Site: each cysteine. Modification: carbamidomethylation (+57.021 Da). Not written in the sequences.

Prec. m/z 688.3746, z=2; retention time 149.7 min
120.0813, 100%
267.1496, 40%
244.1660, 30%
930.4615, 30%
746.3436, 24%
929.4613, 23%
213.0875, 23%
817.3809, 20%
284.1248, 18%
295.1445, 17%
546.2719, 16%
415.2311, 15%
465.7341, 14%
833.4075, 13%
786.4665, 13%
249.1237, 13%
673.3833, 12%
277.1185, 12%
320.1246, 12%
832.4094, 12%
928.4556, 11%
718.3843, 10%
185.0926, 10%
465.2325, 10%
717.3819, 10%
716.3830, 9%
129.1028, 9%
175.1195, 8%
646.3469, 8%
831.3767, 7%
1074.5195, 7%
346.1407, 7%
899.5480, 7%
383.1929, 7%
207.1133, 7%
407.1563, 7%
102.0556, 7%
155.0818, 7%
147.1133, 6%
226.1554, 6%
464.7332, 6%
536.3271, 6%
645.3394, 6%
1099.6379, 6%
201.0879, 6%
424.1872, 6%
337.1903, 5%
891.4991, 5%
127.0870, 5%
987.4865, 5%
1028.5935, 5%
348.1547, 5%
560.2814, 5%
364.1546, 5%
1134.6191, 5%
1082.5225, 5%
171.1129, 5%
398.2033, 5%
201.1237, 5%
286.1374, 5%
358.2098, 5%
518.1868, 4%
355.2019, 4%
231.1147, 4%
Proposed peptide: EFAEILHFTLR (very high)
Modified residues: none
Formula: C65H98N16O17
Monoisotopic mass: 1374.7296 Da
Error: +3.7 ppm
Intensity explained: 28%
Bonds covered: 8 of 10
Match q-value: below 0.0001
Taxon: Homo sapiens
Residues the ladder does not order: E1-F2, T9-L10
Ions assigned:
120.0813, 100% (imm(F))
267.1496, 40% (?)
244.1660, 30% (?)
930.4615, 30% (?)
746.3436, 24% (?)
929.4613, 23% (?)
213.0875, 23% (?)
817.3809, 20% (?)
284.1248, 18% (?)
295.1445, 17% (?)
546.2719, 16% (?)
415.2311, 15% (?)
465.7341, 14% (?)
833.4075, 13% (?)
786.4665, 13% (y6)
249.1237, 13% (a2)
673.3833, 12% (y5)
277.1185, 12% (b2)
320.1246, 12% (?)
832.4094, 12% (?)
928.4556, 11% (?)
718.3843, 10% (?)
185.0926, 10% (?)
465.2325, 10% (?)
717.3819, 10% (?)
716.3830, 9% (?)
129.1028, 9% (?)
175.1195, 8% (y1)
646.3469, 8% (?)
831.3767, 7% (?)
1074.5195, 7% (?)
346.1407, 7% (?)
899.5480, 7% (y7)
383.1929, 7% (?)
207.1133, 7% (?)
407.1563, 7% (?)
102.0556, 7% (a1)
155.0818, 7% (?)
147.1133, 6% (?)
226.1554, 6% (?)
464.7332, 6% (?)
536.3271, 6% (y4)
645.3394, 6% (?)
1099.6379, 6% (y9)
201.0879, 6% (?)
424.1872, 6% (?)
337.1903, 5% (y5²⁺)
891.4991, 5% (?)
127.0870, 5% (?)
987.4865, 5% (b8)
1028.5935, 5% (y8)
348.1547, 5% (b3)
560.2814, 5% (?)
364.1546, 5% (?)
1134.6191, 5% (?)
1082.5225, 5% (?)
171.1129, 5% (?)
398.2033, 5% (?)
201.1237, 5% (?)
286.1374, 5% (?)
358.2098, 5% (?)
518.1868, 4% (?)
355.2019, 4% (?)
231.1147, 4% (?)
Looks chimeric with: GPPPSGIATLVSGIAGEEQQR (3+, m/z 688.70): 155.0818 = b2, 560.2814 = y4, 746.3436 = y6, 817.3809 = y7, 891.4991 = b10, 930.4615 = y8, 1074.5195 = y10, 1134.6191 = b13

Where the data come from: The origin of the sample is Homo sapiens. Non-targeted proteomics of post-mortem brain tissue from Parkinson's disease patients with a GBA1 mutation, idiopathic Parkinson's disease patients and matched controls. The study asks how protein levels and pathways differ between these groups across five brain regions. Experimental condition: material: brain tissue; clinical group: idiopathic Parkinson's disease. The protease used was trypsin. Data were collected with HCD fragmentation on Q Exactive HF.